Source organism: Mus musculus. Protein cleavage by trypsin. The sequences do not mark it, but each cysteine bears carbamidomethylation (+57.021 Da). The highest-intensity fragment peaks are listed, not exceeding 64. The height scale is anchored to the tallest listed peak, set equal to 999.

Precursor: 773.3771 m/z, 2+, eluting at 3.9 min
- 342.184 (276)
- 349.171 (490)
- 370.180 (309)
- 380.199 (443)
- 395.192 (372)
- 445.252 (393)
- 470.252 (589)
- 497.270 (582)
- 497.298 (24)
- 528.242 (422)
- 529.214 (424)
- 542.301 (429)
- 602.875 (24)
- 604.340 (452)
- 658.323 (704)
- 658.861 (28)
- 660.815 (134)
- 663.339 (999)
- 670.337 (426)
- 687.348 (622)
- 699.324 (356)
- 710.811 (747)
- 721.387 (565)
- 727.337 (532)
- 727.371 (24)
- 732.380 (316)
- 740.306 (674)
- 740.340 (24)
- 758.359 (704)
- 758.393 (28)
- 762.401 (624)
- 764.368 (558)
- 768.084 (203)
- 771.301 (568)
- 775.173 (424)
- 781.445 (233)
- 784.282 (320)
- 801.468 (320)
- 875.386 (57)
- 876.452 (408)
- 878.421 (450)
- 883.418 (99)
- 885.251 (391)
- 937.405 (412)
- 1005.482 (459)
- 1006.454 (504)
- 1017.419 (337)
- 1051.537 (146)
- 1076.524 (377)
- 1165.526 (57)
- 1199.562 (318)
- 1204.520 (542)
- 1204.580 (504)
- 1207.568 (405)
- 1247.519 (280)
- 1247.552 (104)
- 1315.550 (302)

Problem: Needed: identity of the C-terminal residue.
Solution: Lysine (K)

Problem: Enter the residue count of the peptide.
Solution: Number of residues: 14.

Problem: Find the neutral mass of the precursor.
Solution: M = (m/z − 1.00728) × 2 = 1544.740 Da.

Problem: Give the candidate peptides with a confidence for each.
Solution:
  NVQQAENVSQTAEK, probability 99%

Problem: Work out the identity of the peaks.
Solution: {"y6": 663.339, "y7": 762.401, "precursor-H2O²⁺": 764.368, "y8": 876.452, "b8": 883.418, "y9": 1005.482, "y10": 1076.524, "b11": 1199.562, "y11": 1204.580}

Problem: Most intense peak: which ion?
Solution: Peak m/z 663.339 -> y6: the last 6 residues (SQTAEK), charge 1+.

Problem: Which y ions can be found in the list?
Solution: y6, y7, y8, y9, y10 and y11.

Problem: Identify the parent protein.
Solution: Coiled-coil domain-containing protein 14 (Ccdc14, Q8K2J4), residues 409 to 422.

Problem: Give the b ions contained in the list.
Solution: b8 and b11.